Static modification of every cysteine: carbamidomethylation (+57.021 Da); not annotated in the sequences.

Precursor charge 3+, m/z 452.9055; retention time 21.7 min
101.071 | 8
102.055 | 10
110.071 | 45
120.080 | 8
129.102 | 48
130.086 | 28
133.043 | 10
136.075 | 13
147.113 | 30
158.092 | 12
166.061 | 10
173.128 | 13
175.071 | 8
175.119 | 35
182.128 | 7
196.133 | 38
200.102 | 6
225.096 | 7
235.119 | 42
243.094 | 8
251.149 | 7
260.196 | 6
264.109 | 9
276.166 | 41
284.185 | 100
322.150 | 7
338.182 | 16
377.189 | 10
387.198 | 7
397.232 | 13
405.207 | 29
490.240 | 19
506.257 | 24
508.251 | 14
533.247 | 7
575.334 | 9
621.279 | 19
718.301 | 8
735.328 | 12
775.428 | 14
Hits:
  LN(-nh3)GHQLENHALK - unlikely, 20%
  LNGHQ(-nh3)LENHALK - unlikely, 10%
  LNGHQLEN(-nh3)HALK - unlikely, 5%
  other - likely, 65%
Precursor neutral mass: 1355.695 Da
Assigned peaks (best match): imm. Q 101.071; imm. E 102.055; imm. H 110.071; y1-H2O 129.102; y1-NH3 130.086; y1 147.113; y2 260.196; b5 533.247

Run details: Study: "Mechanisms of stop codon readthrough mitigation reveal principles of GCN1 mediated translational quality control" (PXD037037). Species listed for the study: Caenorhabditis elegans and Homo sapiens. Protein digestion was performed with trypsin. Acquired on Q Exactive HF with HCD.